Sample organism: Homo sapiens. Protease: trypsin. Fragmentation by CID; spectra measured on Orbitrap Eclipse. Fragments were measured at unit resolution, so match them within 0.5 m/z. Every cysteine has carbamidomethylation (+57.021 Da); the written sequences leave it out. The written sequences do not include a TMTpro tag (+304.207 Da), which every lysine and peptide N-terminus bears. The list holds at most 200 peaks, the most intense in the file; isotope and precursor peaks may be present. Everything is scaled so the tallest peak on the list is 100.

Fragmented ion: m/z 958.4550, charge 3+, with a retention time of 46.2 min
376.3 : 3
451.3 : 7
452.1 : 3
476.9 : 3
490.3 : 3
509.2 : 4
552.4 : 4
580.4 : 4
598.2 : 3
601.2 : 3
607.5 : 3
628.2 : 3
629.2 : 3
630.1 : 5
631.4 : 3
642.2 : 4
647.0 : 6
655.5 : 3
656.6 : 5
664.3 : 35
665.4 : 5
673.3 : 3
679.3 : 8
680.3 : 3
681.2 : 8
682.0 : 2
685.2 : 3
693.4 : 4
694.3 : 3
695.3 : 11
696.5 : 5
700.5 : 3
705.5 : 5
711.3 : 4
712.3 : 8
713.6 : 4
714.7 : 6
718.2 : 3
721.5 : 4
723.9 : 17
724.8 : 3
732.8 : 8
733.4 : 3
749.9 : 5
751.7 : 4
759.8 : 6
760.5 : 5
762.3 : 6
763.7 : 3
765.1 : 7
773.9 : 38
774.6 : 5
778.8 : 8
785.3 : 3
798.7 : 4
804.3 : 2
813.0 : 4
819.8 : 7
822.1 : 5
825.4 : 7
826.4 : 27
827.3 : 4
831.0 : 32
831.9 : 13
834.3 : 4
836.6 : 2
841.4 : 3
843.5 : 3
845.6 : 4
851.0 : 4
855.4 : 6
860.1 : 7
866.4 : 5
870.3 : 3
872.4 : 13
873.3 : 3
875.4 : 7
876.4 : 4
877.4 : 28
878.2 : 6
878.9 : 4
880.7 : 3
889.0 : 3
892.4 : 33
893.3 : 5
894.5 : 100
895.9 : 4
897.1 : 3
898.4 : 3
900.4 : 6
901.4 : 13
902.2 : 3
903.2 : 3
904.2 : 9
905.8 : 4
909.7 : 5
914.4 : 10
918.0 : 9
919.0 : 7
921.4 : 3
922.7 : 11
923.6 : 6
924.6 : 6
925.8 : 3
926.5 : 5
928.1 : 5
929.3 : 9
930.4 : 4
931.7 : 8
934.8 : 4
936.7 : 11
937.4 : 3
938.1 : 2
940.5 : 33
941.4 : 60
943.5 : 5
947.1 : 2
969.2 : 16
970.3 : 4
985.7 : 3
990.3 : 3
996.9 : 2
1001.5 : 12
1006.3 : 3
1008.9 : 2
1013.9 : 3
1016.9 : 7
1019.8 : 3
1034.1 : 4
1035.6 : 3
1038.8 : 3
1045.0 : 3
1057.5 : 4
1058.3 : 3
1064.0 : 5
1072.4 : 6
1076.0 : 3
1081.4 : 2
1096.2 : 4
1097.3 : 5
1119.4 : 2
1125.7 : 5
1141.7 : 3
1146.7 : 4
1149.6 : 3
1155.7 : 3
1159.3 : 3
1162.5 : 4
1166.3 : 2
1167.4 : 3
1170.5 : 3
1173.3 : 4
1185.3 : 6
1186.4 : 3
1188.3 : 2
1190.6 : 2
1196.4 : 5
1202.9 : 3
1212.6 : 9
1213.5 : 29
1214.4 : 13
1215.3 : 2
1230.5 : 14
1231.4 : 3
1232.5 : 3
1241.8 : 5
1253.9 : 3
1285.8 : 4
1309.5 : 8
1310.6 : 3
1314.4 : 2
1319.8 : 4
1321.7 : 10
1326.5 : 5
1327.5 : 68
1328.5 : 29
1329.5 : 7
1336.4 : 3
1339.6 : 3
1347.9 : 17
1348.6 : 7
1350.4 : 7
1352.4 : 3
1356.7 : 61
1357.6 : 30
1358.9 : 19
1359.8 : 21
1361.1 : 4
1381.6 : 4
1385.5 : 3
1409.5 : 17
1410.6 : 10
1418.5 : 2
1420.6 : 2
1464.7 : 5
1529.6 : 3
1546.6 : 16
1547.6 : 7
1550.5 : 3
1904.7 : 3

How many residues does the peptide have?
20 residues long.

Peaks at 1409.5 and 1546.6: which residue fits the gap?
The match is histidine (H): gap 137.1, residue mass 137.1.

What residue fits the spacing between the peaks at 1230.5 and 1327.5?
The gap equals 97.0 and corresponds to proline (P), which has a residue mass of 97.1.

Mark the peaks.
y9: 1327.5
a6: 941.4
b11^2+: 773.9
y9^2+: 664.3
b14-18^2+: 892.4
y12^2+: 831.0
y9 13C: 1328.5
b8: 1213.5
b10: 1409.5
y10-18^2+: 723.9
b11: 1546.6
b6: 969.2
y8: 1230.5
b8 13C: 1214.4
y4: 872.4
b14^2+: 901.4
b16^2+ or y5: 1001.5
y3-17: 695.3
b15^2+: 936.7
b10 13C: 1410.6
y13^2+: 904.2
b3: 681.2
y9-18: 1309.5
y3: 712.3
y10^2+: 732.8
b11 13C: 1547.6
y1: 451.3
y3-17 13C: 696.5
b6 13C: 970.3
y8 13C: 1231.4
y4 13C: 873.3
b3 13C: 682.0

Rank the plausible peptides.
  SCESNSPFPVHPGTAECCTK (confidence 0.99)

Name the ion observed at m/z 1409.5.
The peak at m/z 1409.5 is assigned to b10, which represents the first 10 residues (SCESNSPFPV), charge 1+.

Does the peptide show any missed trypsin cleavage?
There are none.

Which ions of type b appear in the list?
b3, b6, b8, b10, b11, b14 and b15.

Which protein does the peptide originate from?
Vitamin D-binding protein (GC, P02774), residues 95 to 114.